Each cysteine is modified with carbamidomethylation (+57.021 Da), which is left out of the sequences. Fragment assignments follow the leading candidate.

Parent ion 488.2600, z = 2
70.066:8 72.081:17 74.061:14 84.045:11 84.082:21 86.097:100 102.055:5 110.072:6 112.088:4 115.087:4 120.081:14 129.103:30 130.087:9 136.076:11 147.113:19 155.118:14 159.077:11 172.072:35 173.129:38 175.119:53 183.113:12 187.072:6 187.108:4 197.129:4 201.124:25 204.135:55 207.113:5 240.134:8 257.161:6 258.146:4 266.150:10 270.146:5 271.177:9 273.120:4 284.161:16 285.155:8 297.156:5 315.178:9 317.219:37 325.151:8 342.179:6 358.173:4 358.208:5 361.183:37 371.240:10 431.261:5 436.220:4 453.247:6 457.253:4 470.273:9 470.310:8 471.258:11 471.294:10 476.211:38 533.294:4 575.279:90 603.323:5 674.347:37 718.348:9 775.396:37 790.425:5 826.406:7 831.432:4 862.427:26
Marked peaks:
ion	m/z
imm(V)	72.081
imm(T)	74.061
imm(L/I)	86.097
imm(R-NH3)	112.088
int DA-CO	159.077
a2	173.129
y1	175.119
b2-H2O	183.113
int DA	187.072
b2	201.124
y2-NH3	273.120
b3-H2O	284.161
y3	361.183
y4	476.211
y5	575.279
y6	674.347
y7	775.396
y8	862.427
Peptide candidates:
1. LSTVVDADR (99%)
Formula: C40H70N12O16
Explained intensity: 54%
Cleavages seen: 7 of 8
Protein: ABC transporter ATP-binding protein (FUT82_14285, A0A0B7GS33)
Residues: 531-539
Neutral mass: 974.505 Da

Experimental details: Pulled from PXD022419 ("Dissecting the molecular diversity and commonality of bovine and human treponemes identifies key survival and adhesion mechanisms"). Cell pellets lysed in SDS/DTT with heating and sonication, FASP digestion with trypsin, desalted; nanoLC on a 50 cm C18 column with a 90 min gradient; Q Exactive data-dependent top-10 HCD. Conditions of this sample: organism: Treponema phagedenis; material: cell pellet. Proteolytic enzyme: trypsin. These spectra were measured on Q Exactive.